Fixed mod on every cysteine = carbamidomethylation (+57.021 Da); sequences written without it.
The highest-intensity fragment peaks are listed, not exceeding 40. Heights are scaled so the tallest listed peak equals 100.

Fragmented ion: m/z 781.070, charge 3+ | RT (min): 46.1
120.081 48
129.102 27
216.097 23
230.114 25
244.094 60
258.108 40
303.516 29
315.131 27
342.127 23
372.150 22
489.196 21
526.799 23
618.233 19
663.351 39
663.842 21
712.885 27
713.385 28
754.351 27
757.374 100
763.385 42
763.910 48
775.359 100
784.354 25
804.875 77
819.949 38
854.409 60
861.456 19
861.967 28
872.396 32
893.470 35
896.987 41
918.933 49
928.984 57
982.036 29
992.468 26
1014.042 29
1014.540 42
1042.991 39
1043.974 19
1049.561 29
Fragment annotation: 526.799 y_9++ | 663.351 y_12++ +TGD | 712.885 y_13++ +V | 819.949 y_15++ +LT | 893.470 y_16++ +M(ox) | 928.984 y_17++ +A | 1014.042 y_19++ +GL | 1049.561 y_20++ +A | 244.094 b_2 +NE | 315.131 b_3 +A | 372.150 b_4 +G | 896.987 y_17-CH4SO++ | 982.036 y_19-CH4SO++ | 216.097 a_2 | 258.108 EAG internal | 713.385 y_13++ iso1 | 1014.540 y_19++ iso1
Rank 1: NEAGLAM(ox)LTVTGDNVQVRPSPR, probability 0.90
Modifications: oxidation on M7
Molecular formula: C97H165N31O34S
Intensity explained: 39%
Backbone bonds with an ion: 9 of 21
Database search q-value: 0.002
Source protein: SpoIID/LytB domain-containing protein (KB449_07910, A0ABT6TDH8)
Protein positions: 468-489
Precursor neutral mass: 2340.188 Da
Residues whose order the peaks leave open: N1-E2, L8-T9, T11-D13, N14-R22

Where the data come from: Sample species: Cohnella sp. Protein digestion was performed with trypsin. The fragmentation method was HCD, and the measurements were made on Q Exactive HF.